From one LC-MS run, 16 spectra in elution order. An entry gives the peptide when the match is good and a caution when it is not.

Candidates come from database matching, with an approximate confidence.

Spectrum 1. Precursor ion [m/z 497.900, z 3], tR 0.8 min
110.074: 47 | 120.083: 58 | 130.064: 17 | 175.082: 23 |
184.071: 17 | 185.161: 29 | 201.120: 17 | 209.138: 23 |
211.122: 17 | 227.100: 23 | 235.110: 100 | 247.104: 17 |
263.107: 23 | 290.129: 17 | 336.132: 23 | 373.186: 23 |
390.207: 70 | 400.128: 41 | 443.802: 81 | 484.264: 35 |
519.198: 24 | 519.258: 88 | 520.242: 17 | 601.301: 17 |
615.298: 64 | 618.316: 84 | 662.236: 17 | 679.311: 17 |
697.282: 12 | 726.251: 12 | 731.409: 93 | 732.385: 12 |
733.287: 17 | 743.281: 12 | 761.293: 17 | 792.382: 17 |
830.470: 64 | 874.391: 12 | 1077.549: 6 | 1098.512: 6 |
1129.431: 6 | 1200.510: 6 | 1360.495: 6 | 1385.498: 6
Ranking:
1) DFDM[+15.9949]HVIVETNR (prob. 0.99)
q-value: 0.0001
Interpreted peaks:
| m/z | ion |
|---|---|
| 390.207 | y3 |
| 519.258 | y4 |
| 618.316 | y5 |
| 731.409 | y6 |
| 830.470 | y7 |
| 484.264 | y8(2+) |
| 615.298 | y10(2+) |
| 263.107 | b2 |
| 662.236 | b5 |
| 761.293 | b6 |
| 874.391 | b7 |
| 373.186 | y3-NH3 |
| 601.301 | y5-NH3 |
| 743.281 | b6-H2O |
| 235.110 | a2 |
| 400.128 | internal-DM[+15.9949]H |
| 110.074 | immonium H |
| 120.083 | immonium F |

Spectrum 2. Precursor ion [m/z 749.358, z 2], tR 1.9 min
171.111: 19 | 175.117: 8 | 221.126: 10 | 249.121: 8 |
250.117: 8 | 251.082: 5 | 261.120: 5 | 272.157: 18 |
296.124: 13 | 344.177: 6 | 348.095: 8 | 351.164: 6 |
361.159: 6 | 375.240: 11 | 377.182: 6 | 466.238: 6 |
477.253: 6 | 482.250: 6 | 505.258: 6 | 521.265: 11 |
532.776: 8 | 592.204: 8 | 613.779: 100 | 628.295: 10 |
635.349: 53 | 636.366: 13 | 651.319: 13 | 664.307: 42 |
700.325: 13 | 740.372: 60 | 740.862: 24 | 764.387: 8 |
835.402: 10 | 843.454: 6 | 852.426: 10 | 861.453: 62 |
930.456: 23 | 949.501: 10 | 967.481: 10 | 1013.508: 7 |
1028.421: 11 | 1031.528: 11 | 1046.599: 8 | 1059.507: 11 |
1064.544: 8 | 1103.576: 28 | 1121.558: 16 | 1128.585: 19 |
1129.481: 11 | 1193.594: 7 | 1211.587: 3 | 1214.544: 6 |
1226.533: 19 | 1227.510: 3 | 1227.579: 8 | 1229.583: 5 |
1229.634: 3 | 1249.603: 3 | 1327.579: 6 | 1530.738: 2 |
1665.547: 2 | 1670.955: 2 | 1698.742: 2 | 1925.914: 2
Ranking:
1) AVTPTS[+79.9663]PEPYTVR (prob. 0.90)
Interpreted peaks:
| m/z | ion |
|---|---|
| 175.117 | y1 |
| 375.240 | y3 |
| 635.349 | y5 |
| 764.387 | y6 |
| 861.453 | y7 |
| 1028.421 | y8 |
| 1129.481 | y9 |
| 1226.533 | y10 |
| 613.779 | y10(2+) |
| 1327.579 | y11 |
| 664.307 | y11(2+) |
| 171.111 | b2 |
| 272.157 | b3 |
| 521.265 | y4-NH3 |
| 930.456 | y8-H3PO4 |
| 1031.528 | y9-H3PO4 |
| 1229.583 | y11-H3PO4 |
| 261.120 | internal-PY |

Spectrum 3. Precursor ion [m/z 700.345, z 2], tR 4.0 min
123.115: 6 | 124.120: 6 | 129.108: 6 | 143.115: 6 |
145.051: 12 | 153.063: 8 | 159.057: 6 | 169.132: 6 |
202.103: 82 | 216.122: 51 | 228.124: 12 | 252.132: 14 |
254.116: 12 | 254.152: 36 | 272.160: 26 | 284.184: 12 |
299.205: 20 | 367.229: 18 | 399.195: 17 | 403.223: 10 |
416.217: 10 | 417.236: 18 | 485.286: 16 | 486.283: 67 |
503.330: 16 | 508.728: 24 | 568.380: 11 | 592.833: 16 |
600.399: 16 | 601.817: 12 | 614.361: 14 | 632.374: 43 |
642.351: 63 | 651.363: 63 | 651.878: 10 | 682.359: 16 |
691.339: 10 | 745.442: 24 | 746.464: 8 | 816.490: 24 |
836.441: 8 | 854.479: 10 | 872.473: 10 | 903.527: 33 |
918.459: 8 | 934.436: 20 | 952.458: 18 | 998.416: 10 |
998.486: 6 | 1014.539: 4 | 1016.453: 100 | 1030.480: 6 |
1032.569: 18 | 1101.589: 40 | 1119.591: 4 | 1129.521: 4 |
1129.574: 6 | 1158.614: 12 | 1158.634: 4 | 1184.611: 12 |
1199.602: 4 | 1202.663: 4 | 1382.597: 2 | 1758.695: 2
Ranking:
1) VT[+79.9663]SESALESLRK (prob. 0.75)
2) VTS[+79.9663]ESALESLRK (prob. 0.25)
These differ only in where the modification sits.
Interpreted peaks, taking the likeliest candidate:
| m/z | ion |
|---|---|
| 503.330 | y4 |
| 632.374 | y5 |
| 816.490 | y7 |
| 903.527 | y8 |
| 1032.569 | y9 |
| 1119.591 | y10 |
| 614.361 | y5-H2O |
| 1101.589 | y10-H2O |
| 601.817 | y11-H3PO4(2+) |
| 651.363 | precursor-H3PO4(2+) |
| 691.339 | precursor-H2O(2+) |
| 254.152 | internal-SAL-H2O |
| 272.160 | internal-SAL |

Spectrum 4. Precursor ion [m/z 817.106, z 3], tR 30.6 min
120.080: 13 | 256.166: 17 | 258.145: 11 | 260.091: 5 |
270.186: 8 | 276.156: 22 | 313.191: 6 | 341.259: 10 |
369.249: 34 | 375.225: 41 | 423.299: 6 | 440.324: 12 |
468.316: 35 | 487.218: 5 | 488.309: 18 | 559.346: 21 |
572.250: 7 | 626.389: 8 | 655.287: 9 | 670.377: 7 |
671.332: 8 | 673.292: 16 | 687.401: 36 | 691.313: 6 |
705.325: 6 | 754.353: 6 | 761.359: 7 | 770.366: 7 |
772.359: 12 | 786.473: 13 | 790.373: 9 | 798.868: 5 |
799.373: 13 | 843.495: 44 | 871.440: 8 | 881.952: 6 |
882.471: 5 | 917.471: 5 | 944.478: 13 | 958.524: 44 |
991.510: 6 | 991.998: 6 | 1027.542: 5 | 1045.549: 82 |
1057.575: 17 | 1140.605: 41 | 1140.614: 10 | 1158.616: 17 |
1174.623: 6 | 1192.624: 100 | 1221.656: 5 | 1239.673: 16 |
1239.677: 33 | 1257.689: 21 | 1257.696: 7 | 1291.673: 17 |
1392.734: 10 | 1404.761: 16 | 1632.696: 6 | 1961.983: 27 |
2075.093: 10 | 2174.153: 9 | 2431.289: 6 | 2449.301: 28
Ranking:
1) VGVLVGTGM[+15.9949]GGLTVFSDGVQALVEK (prob. 0.99)
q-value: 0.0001
Interpreted peaks:
| m/z | ion |
|---|---|
| 276.156 | y2 |
| 375.225 | y3 |
| 488.309 | y4 |
| 559.346 | y5 |
| 687.401 | y6 |
| 786.473 | y7 |
| 843.495 | y8 |
| 958.524 | y9 |
| 1045.549 | y10 |
| 1192.624 | y11 |
| 1291.673 | y12 |
| 1392.734 | y13 |
| 991.510 | y20(2+) |
| 256.166 | b3 |
| 369.249 | b4 |
| 468.316 | b5 |
| 626.389 | b7 |
| 944.478 | b11 |
| 1057.575 | b12 |
| 1158.616 | b13 |
| 1257.689 | b14 |
| 1404.761 | b15 |
| 1961.983 | b21 |
| 2075.093 | b22 |
| 2174.153 | b23 |
| 258.145 | y2-H2O |
| 670.377 | y6-NH3 |
| 1027.542 | y10-H2O |
| 1174.623 | y11-H2O |
| 1140.605 | b13-H2O |
| 1239.677 | b14-H2O |
| 440.324 | a5 |
| 2449.301 | precursor |
| 120.080 | immonium F |

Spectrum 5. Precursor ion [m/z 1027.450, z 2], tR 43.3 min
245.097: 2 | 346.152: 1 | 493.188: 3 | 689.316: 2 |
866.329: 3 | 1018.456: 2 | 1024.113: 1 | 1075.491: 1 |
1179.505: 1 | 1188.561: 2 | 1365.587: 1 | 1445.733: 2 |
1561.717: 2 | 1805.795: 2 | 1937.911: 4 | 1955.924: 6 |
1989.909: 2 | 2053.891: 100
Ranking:
1) [-17.0265]-QHPM[+15.9949]PVSVEAIGSSSS[+79.9663]SFK (prob. 0.20)
2) [-17.0265]-QHPM[+15.9949]PVSVEAIGSSSSS[+79.9663]FK (prob. 0.20)
3) [-17.0265]-QHPM[+15.9949]PVSVEAIGSSS[+79.9663]SSFK (prob. 0.15)
4) [-17.0265]-QHPM[+15.9949]PVSVEAIGSS[+79.9663]SSSFK (prob. 0.15)
5) other (prob. 0.30)
These differ only in where the modification sits.
Interpreted peaks, taking the likeliest candidate:
| m/z | ion |
|---|---|
| 866.329 | y8 |
| 1179.505 | y11 |
| 1365.587 | y13 |
| 1561.717 | y15 |
| 1805.795 | y17 |
| 346.152 | b3 |
| 493.188 | b4 |
| 689.316 | b6 |
| 1075.491 | b10 |
| 1188.561 | b11 |
| 1018.456 | precursor-H2O(2+) |
| 2053.891 | precursor |

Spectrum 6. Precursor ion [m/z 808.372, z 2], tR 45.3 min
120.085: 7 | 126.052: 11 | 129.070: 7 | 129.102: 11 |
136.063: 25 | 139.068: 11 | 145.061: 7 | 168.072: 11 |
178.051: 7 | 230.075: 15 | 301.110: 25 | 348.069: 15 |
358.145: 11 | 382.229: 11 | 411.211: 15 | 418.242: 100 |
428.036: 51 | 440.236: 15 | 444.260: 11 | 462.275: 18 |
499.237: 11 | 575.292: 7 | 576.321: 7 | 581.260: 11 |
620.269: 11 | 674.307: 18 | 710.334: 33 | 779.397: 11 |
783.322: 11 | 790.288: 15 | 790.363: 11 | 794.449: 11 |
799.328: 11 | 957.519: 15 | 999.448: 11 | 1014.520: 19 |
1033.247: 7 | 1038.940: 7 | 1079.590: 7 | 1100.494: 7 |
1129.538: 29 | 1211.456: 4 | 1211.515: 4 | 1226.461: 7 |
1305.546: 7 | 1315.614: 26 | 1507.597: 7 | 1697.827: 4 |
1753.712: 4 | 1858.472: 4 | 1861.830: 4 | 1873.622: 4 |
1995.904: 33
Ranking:
1) NDAWDGYGGAVVYTK (prob. 0.90)
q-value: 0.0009
Interpreted peaks:
| m/z | ion |
|---|---|
| 794.449 | y8 |
| 957.519 | y9 |
| 1014.520 | y10 |
| 1129.538 | y11 |
| 1315.614 | y12 |
| 230.075 | b2 |
| 301.110 | b3 |
| 129.102 | y1-H2O |

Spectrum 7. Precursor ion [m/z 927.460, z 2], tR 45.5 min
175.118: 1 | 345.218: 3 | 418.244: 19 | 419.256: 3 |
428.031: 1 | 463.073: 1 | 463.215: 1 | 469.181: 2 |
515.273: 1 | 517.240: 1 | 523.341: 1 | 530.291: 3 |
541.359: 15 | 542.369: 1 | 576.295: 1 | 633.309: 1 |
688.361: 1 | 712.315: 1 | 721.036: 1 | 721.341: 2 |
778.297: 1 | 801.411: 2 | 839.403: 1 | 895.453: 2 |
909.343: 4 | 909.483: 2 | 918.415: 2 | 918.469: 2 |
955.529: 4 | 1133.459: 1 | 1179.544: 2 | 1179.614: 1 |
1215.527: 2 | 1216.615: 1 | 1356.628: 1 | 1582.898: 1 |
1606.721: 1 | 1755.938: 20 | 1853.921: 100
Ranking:
1) IIADYVGS[+79.9663]PTTDPLRR (prob. 0.90)
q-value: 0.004
Interpreted peaks:
| m/z | ion |
|---|---|
| 175.118 | y1 |
| 541.359 | y4 |
| 955.529 | y8 |
| 1179.544 | y10 |
| 721.341 | y12(2+) |
| 576.295 | b5 |
| 523.341 | y4-H2O |
| 801.411 | b8-H3PO4 |

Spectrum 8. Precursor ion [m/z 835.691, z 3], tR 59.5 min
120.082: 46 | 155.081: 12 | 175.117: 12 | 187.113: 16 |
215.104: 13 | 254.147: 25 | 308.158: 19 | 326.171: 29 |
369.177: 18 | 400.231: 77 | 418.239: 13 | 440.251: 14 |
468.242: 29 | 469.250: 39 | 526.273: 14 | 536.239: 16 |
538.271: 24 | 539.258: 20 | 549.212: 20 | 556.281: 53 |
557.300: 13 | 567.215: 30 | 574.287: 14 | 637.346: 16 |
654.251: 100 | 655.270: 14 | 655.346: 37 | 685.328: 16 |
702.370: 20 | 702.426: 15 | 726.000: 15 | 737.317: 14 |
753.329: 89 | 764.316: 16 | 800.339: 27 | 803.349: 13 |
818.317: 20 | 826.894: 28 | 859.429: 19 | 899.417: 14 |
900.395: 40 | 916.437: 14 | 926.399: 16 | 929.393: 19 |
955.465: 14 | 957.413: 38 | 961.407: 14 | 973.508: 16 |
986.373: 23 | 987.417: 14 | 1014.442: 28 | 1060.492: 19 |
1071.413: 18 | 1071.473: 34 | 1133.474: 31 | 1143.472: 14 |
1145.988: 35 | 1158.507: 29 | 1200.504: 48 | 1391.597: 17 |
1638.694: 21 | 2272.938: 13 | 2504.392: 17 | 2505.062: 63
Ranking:
1) DVPGVGSGTEDEGFSGGGFVSS[+79.9663]PQR (prob. 0.99)
Interpreted peaks:
| m/z | ion |
|---|---|
| 175.117 | y1 |
| 400.231 | y3 |
| 654.251 | y5 |
| 753.329 | y6 |
| 900.395 | y7 |
| 957.413 | y8 |
| 1071.473 | y10 |
| 536.239 | y10(2+) |
| 1158.507 | y11 |
| 1145.988 | y23(2+) |
| 215.104 | b2 |
| 369.177 | b4 |
| 468.242 | b5 |
| 899.417 | b10 |
| 1014.442 | b11 |
| 1143.472 | b12 |
| 1200.504 | b13 |
| 469.250 | y4-H3PO4 |
| 549.212 | y4-H2O |
| 556.281 | y5-H3PO4 |
| 655.346 | y6-H3PO4 |
| 859.429 | y8-H3PO4 |
| 737.317 | y14-H2O(2+) |
| 2272.938 | y23-H2O |
| 440.251 | a5 |
| 2505.062 | precursor |
| 155.081 | internal-PG |
| 120.082 | immonium F |

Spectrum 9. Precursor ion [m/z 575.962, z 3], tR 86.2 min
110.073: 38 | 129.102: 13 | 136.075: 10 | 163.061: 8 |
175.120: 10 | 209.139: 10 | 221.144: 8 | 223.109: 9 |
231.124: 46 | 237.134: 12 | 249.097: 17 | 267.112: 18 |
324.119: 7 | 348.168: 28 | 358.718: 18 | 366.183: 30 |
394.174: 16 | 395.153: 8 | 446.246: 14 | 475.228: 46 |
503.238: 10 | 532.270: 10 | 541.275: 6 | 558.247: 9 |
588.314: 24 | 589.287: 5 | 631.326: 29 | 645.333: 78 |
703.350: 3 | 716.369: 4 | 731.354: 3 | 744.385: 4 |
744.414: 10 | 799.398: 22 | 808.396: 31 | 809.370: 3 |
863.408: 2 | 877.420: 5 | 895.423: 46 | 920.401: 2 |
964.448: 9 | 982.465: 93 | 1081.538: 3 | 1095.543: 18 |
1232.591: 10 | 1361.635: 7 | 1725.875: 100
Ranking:
1) KHVEHISSYGLGNER (prob. 0.99)
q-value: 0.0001
Interpreted peaks:
| m/z | ion |
|---|---|
| 175.120 | y1 |
| 475.228 | y4 |
| 588.314 | y5 |
| 645.333 | y6 |
| 808.396 | y7 |
| 895.423 | y8 |
| 982.465 | y9 |
| 1095.543 | y10 |
| 1232.591 | y11 |
| 1361.635 | y12 |
| 799.398 | y14(2+) |
| 631.326 | b5 |
| 744.414 | b6 |
| 1081.538 | b9 |
| 541.275 | b9(2+) |
| 877.420 | y8-H2O |
| 964.448 | y9-H2O |
| 532.270 | b9-H2O(2+) |
| 703.350 | b13-NH3(2+) |
| 1725.875 | precursor |
| 209.139 | internal-HV-CO |
| 237.134 | internal-HV |
| 503.238 | internal-HVEH |
| 110.073 | immonium H |
| 136.075 | immonium Y |

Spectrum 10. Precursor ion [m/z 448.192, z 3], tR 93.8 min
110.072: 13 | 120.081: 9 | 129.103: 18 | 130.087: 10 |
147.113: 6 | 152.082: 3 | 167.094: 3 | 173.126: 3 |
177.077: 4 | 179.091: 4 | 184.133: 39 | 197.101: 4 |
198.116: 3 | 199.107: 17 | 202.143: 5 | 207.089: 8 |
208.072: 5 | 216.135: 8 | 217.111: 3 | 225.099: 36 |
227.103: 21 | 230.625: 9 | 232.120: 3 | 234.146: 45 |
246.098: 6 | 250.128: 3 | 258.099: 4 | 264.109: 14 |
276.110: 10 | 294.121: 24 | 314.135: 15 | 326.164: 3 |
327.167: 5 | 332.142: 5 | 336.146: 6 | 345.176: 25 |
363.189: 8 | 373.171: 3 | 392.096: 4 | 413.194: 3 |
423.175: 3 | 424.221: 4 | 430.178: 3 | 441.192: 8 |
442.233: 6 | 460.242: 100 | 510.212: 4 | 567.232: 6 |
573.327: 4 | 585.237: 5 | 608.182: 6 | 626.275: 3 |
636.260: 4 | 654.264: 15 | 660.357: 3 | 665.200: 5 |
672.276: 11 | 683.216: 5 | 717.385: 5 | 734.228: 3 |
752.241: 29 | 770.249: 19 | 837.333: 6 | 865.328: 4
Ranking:
1) SHS[+79.9663]FSGSIPESK (prob. 0.95)
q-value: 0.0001
Interpreted peaks:
| m/z | ion |
|---|---|
| 147.113 | y1 |
| 234.146 | y2 |
| 363.189 | y3 |
| 460.242 | y4 |
| 230.625 | y4(2+) |
| 573.327 | y5 |
| 660.357 | y6 |
| 717.385 | y7 |
| 225.099 | b2 |
| 392.096 | b3 |
| 683.216 | b6 |
| 770.249 | b7 |
| 129.103 | y1-H2O |
| 130.087 | y1-NH3 |
| 216.135 | y2-H2O |
| 345.176 | y3-H2O |
| 442.233 | y4-H2O |
| 207.089 | b2-H2O |
| 294.121 | b3-H3PO4 |
| 441.192 | b4-H3PO4 |
| 608.182 | b5-H2O |
| 585.237 | b6-H3PO4 |
| 672.276 | b7-H3PO4 |
| 752.241 | b7-H2O |
| 865.328 | b8-H2O |
| 197.101 | a2 |
| 199.107 | internal-PE-CO |
| 227.103 | internal-PE |
| 314.135 | internal-PES |
| 110.072 | immonium H |
| 120.081 | immonium F |

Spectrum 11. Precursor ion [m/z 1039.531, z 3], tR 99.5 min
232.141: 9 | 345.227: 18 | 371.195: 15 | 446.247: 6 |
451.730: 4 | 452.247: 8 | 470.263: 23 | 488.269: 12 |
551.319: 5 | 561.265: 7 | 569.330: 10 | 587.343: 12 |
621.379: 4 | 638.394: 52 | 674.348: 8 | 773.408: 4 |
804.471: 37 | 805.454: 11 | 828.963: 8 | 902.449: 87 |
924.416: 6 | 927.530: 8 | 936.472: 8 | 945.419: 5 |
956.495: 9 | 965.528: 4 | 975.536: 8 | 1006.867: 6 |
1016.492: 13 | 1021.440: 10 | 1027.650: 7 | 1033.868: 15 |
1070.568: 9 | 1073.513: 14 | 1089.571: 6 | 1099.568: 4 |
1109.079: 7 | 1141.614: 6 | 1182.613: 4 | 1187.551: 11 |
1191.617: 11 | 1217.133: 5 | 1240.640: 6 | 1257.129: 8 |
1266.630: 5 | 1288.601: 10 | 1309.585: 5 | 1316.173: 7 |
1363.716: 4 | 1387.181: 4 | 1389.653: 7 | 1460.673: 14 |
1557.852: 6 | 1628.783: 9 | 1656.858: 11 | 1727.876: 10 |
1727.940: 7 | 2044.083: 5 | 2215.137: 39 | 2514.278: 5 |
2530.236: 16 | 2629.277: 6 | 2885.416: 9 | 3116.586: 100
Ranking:
1) SSLTVVPSRPSIEGFVATTNGNPS[+79.9663]PPVLGR (prob. 0.90)
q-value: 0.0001
Interpreted peaks:
| m/z | ion |
|---|---|
| 232.141 | y2 |
| 345.227 | y3 |
| 638.394 | y6 |
| 902.449 | y8 |
| 451.730 | y8(2+) |
| 1016.492 | y9 |
| 1073.513 | y10 |
| 1187.551 | y11 |
| 1288.601 | y12 |
| 1389.653 | y13 |
| 1460.673 | y14 |
| 2530.236 | y24 |
| 2629.277 | y25 |
| 488.269 | b5 |
| 587.343 | b6 |
| 927.530 | b9 |
| 1557.852 | b15 |
| 828.963 | b16(2+) |
| 1727.940 | b17 |
| 965.528 | b19(2+) |
| 2044.083 | b20 |
| 2215.137 | b22 |
| 2885.416 | b28 |
| 621.379 | y6-NH3 |
| 804.471 | y8-H3PO4 |
| 975.536 | y10-H3PO4 |
| 1089.571 | y11-H3PO4 |
| 1257.129 | y24-NH3(2+) |
| 371.195 | b4-H2O |
| 470.263 | b5-H2O |
| 569.330 | b6-H2O |
| 956.495 | b19-H2O(2+) |
| 1099.568 | b22-NH3(2+) |
| 1006.867 | precursor-H3PO4(3+) |
| 1033.868 | precursor-NH3(3+) |
| 3116.586 | precursor |

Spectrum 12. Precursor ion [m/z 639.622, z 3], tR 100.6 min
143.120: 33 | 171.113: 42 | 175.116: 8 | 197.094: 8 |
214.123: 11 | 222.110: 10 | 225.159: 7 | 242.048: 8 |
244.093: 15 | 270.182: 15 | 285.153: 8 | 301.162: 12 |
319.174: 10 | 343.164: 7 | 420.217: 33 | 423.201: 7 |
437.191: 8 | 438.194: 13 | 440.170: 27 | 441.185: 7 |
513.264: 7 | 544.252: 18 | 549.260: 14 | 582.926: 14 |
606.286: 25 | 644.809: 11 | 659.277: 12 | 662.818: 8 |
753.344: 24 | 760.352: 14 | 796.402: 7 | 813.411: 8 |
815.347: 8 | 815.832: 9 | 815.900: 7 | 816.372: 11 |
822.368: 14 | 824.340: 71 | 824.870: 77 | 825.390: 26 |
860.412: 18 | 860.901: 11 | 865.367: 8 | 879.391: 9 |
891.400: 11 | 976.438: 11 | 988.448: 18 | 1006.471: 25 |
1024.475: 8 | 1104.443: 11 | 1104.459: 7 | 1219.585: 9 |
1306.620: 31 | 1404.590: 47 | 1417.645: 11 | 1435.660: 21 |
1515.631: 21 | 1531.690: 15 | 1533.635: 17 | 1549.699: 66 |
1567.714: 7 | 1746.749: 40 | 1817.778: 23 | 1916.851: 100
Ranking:
1) VAVNESGRPSS[+79.9663]FGETSGR (prob. 0.90)
2) VAVNESGRPS[+79.9663]SFGETSGR (prob. 0.05)
These differ only in where the modification sits.
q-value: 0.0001
Interpreted peaks, taking the likeliest candidate:
| m/z | ion |
|---|---|
| 175.116 | y1 |
| 319.174 | y3 |
| 420.217 | y4 |
| 549.260 | y5 |
| 606.286 | y6 |
| 753.344 | y7 |
| 1104.443 | y10 |
| 659.277 | y12(2+) |
| 1404.590 | y13 |
| 1533.635 | y14 |
| 824.340 | y15(2+) |
| 1746.749 | y16 |
| 1817.778 | y17 |
| 171.113 | b2 |
| 270.182 | b3 |
| 513.264 | b5 |
| 813.411 | b8 |
| 301.162 | y3-H2O |
| 822.368 | y8-H3PO4 |
| 1006.471 | y10-H3PO4 |
| 1219.585 | y12-H3PO4 |
| 1306.620 | y13-H3PO4 |
| 1435.660 | y14-H3PO4 |
| 1515.631 | y14-H2O |
| 1549.699 | y15-H3PO4 |
| 815.347 | y15-H2O(2+) |
| 815.832 | y15-NH3(2+) |
| 865.367 | y16-NH3(2+) |
| 860.412 | y17-H3PO4(2+) |
| 796.402 | b8-NH3 |
| 143.120 | a2 |
| 1916.851 | precursor |
| 244.093 | internal-NE |
| 285.153 | internal-AVN |

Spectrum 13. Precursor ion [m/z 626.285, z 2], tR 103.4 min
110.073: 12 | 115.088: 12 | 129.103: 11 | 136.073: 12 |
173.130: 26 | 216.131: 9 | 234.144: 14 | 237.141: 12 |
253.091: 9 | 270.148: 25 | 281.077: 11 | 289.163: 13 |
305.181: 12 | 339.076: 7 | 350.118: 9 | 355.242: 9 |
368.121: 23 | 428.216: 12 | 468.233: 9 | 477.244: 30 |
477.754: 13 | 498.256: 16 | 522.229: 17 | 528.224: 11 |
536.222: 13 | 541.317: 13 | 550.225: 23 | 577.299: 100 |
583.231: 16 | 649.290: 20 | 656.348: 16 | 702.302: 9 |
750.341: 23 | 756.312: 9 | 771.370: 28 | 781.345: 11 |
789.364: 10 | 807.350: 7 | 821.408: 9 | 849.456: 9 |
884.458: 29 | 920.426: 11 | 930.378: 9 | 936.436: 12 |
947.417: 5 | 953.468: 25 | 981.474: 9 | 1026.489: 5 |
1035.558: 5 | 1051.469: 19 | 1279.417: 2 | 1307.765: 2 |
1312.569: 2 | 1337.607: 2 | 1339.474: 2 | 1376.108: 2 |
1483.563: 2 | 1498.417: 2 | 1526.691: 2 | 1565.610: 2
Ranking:
1) SLS[+79.9663]LDDHVASK (prob. 0.98)
Interpreted peaks:
| m/z | ion |
|---|---|
| 234.144 | y2 |
| 305.181 | y3 |
| 541.317 | y5 |
| 656.348 | y6 |
| 771.370 | y7 |
| 884.458 | y8 |
| 1051.469 | y9 |
| 368.121 | b3 |
| 129.103 | y1-H2O |
| 216.131 | y2-H2O |
| 953.468 | y9-H3PO4 |
| 477.244 | y9-H3PO4(2+) |
| 270.148 | b3-H3PO4 |
| 350.118 | b3-H2O |
| 498.256 | b5-H3PO4 |
| 750.341 | b7-H3PO4 |
| 173.130 | a2 |
| 577.299 | precursor-H3PO4(2+) |
| 110.073 | immonium H |

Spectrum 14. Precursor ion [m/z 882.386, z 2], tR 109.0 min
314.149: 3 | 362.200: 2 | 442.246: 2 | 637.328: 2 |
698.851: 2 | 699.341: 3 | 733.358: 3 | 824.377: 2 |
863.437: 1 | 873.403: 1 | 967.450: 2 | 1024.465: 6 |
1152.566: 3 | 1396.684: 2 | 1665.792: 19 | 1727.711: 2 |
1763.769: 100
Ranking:
1) AES[+79.9663]PFKGGSEGFQNTK (prob. 0.90)
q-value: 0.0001
Interpreted peaks:
| m/z | ion |
|---|---|
| 362.200 | y3 |
| 637.328 | y5 |
| 967.450 | y9 |
| 1024.465 | y10 |
| 1152.566 | y11 |
| 1396.684 | y13 |
| 698.851 | y13(2+) |
| 733.358 | y14-H3PO4(2+) |
| 699.341 | b7-H3PO4 |
| 1763.769 | precursor |

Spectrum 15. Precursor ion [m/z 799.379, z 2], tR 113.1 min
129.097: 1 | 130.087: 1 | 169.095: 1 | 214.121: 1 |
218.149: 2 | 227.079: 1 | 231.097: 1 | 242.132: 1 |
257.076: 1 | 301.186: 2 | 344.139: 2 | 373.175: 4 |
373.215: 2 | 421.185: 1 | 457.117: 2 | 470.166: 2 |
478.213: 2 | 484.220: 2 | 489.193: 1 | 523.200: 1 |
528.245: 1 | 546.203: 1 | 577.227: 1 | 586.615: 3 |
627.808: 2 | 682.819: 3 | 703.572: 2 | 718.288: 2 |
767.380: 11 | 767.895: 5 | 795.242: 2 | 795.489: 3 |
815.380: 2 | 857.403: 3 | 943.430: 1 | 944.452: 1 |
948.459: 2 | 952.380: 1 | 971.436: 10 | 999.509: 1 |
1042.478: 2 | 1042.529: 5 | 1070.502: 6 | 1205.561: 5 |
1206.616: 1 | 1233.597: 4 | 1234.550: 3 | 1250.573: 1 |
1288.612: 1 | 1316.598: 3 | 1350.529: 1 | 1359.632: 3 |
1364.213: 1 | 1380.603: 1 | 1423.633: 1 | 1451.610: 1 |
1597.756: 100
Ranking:
1) [+42.0106]-ATEVREENVYM[+15.9949]AK (prob. 0.90)
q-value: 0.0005
Interpreted peaks:
| m/z | ion |
|---|---|
| 218.149 | y2 |
| 528.245 | y4 |
| 627.808 | y10(2+) |
| 344.139 | b3 |
| 857.403 | b7 |
| 971.436 | b8 |
| 1070.502 | b9 |
| 1380.603 | b11 |
| 130.087 | y1-NH3 |
| 301.186 | y3-CH4SO |
| 1316.598 | b11-CH4SO |
| 767.380 | precursor-CH4SO(2+) |

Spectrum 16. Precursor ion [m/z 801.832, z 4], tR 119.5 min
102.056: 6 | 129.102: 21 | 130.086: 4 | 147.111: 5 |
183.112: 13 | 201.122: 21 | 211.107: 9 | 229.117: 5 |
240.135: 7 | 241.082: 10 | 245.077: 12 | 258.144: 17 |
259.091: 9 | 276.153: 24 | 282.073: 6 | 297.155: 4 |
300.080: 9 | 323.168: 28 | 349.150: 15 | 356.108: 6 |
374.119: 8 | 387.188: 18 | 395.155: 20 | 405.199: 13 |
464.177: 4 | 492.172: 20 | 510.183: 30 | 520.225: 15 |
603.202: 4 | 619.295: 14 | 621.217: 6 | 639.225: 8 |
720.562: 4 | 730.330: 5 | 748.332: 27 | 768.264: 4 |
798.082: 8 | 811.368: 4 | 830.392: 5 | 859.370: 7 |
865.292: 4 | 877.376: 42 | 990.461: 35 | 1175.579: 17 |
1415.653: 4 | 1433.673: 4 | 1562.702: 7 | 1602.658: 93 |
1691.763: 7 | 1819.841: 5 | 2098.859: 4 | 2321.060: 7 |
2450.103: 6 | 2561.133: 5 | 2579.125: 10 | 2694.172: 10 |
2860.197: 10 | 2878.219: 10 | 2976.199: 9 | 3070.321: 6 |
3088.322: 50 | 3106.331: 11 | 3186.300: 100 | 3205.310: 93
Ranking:
1) ELDDLELSNGDGTNEIQEQEC[+57.0215]S[+79.9663]LGDSEK (prob. 0.50)
2) ELDDLELSNGDGTNEIQEQEC[+57.0215]SLGDS[+79.9663]EK (prob. 0.05)
3) other (prob. 0.45)
These differ only in where the modification sits.
Interpreted peaks, taking the likeliest candidate:
| m/z | ion |
|---|---|
| 147.111 | y1 |
| 276.153 | y2 |
| 1602.658 | b15 |
| 129.102 | y1-H2O |
| 130.086 | y1-NH3 |
| 258.144 | y2-H2O |
| 877.376 | y8-H3PO4 |
| 102.056 | a1 |

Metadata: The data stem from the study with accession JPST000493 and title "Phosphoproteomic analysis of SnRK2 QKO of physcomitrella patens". Sample details: organism: Physcomitrella patens. The peptides come from proteins digested with trypsin. Measurements were performed with TripleTOF 5600 as the instrument.